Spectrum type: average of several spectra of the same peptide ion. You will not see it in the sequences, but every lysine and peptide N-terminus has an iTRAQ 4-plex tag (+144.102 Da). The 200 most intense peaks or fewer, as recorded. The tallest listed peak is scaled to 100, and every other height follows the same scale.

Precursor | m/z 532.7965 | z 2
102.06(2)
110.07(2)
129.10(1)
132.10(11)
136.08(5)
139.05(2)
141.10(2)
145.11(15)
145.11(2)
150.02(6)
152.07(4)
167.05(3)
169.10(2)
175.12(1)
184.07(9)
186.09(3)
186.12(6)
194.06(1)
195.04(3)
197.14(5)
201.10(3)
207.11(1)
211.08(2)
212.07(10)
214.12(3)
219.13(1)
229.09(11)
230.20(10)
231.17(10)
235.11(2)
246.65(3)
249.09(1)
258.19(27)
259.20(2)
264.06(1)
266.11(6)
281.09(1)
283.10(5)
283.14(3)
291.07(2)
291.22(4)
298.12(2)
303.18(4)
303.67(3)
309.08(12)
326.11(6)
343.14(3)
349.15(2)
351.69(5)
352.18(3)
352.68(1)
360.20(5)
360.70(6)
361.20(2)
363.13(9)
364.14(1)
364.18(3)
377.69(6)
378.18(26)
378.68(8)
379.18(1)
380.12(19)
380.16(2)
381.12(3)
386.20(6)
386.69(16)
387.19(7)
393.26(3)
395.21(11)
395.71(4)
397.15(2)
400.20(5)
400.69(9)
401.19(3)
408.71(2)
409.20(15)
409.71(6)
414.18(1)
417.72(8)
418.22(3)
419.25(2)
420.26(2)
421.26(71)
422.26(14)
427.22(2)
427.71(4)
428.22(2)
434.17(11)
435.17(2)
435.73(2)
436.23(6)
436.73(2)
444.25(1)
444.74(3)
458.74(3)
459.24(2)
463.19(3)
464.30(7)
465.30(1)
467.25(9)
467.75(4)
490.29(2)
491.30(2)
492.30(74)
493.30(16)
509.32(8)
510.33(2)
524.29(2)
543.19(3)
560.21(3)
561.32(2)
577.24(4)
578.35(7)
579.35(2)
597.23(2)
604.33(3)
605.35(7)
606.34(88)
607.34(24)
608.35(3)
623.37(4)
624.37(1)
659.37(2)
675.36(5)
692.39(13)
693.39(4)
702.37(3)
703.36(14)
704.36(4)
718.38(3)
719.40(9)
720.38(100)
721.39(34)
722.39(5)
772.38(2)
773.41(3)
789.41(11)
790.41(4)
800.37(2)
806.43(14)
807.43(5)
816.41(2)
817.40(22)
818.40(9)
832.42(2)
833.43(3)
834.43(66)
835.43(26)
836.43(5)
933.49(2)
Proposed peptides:
#1 IYANNNVL	99%
Modified residues: only the fixed ones | Monoisotopic mass: 1063.5784 Da | Share of listed intensity explained: 62% | Bond coverage: 7 of 7 | Residues whose order the peaks leave open: none
Peak assignments:
ion	m/z
y1	132.10
Y immonium	136.08
cleaved tag	145.11
int(AN)	186.09
int(NV-CO)	186.12
int(NN-CO)	201.10
int(YA-CO)	207.11
int(NV)	214.12
int(NN)	229.09
a1	230.20
y2	231.17
int(YA)	235.11
b1	258.19
b1 13C	259.20
int(NNN)	343.14
int(YAN)	349.15
a2	393.26
int(ANNN)	414.18
b2	421.26
b2 13C	422.26
int(YANN)	463.19
a3	464.30
a3 13C	465.30
b3	492.30
b3 13C	493.30
parent-NH3++	524.29
a4	578.35
a4 13C	579.35
b4	606.34
b4 13C	607.34
b4 13C2	608.35
a5	692.39
a5 13C	693.39
b5-H2O	702.37
b5-NH3	703.36
b5-NH3 13C	704.36
b5	720.38
b5 13C	721.39
b5 13C2	722.39
a6	806.43
a6 13C	807.43
b6-NH3	817.40
b6-NH3 13C	818.40
b6	834.43
b6 13C	835.43
b6 13C2	836.43
b7	933.49

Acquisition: This one is from Plasmodium falciparum. Peptide fragmentation: HCD.